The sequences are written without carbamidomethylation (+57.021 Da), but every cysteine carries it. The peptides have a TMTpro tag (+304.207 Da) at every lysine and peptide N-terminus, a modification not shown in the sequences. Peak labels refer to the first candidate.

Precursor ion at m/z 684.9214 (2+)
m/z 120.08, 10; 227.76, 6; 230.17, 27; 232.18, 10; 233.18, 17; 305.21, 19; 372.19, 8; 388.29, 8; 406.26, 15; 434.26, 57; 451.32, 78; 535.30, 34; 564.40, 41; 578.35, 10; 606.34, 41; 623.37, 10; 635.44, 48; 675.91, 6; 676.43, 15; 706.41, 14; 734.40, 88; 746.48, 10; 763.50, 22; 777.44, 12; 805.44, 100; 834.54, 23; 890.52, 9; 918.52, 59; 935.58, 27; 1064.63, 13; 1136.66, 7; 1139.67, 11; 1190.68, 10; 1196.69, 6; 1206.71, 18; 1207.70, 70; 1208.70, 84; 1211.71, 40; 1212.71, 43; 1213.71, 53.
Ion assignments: 305.21 is whole tag, 372.19 is int(TAQA), 406.26 is a1, 434.26 is b1, 451.32 is y1, 535.30 is b2, 564.40 is y2, 578.35 is a3, 606.34 is b3, 635.44 is y3, 675.91 is precursor-H2O++, 706.41 is a4, 734.40 is b4, 746.48 is y4-NH3, 763.50 is y4, 777.44 is a5, 805.44 is b5, 834.54 is y5, 890.52 is a6, 918.52 is b6, 935.58 is y6
Proposed sequence: ETAQALK
Match confidence: uncertain
Other candidates: ETAQAIK, outside chance
I/L variants: identical fragment masses.
Neutral mass: 1367.828 Da

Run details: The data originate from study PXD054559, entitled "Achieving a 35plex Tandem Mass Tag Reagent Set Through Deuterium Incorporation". The sample originates from Homo sapiens. Sample details: material: cells. The digestion used trypsin. Method used for fragmentation: HCD.